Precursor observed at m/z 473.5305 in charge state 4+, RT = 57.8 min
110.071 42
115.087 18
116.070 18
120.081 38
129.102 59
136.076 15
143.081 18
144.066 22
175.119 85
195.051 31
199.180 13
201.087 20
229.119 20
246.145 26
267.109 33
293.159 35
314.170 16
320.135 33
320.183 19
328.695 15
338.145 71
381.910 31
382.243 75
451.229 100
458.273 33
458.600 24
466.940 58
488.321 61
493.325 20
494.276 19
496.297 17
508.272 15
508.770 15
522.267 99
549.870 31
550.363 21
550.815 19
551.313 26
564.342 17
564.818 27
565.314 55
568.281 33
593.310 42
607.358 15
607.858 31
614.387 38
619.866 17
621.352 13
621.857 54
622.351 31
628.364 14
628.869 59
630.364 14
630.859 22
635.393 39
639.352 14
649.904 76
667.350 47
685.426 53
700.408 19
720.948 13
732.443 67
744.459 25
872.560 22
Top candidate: HEALAAAELLKKEKINI
Conf.: 99%
Mods: none; Elemental formula: C85H147N23O25; Precursor mass error: -0.5 ppm; Share of listed intensity explained: 38%; Backbone bonds with an ion: 11 of 16; Organism: Homo sapiens; Measured neutral mass: 1890.093 Da; Order taken from the database: H1-E2, K12-I15, N16-I17
Assigned peaks: b4 = 451.229; b5 = 522.267; y11^2+ = 649.904; b3 = 338.145; b11-H2O^2+ = 565.314; y12^2+ = 685.426; b6 = 593.310; imm. H = 110.071; y10^2+ = 614.387; b2 = 267.109; b3-H2O = 320.135; y9^2+ = 549.870; y2 = 246.145; y6 = 744.459; y7 = 872.560; y2-NH3 = 229.119; y8^2+ = 493.325; a5 = 494.276; internal-EAL = 314.170; y13^2+ = 720.948

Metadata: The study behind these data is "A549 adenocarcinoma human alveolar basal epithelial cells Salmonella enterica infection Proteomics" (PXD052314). Organisms in this study: Escherichia coli and Homo sapiens. Sample details: strain: A549; material: cells. Was there a digestion step? No, the peptides were measured without protease treatment. The peptide ions were fragmented by HCD; the mass spectrometer was Orbitrap Exploris 480.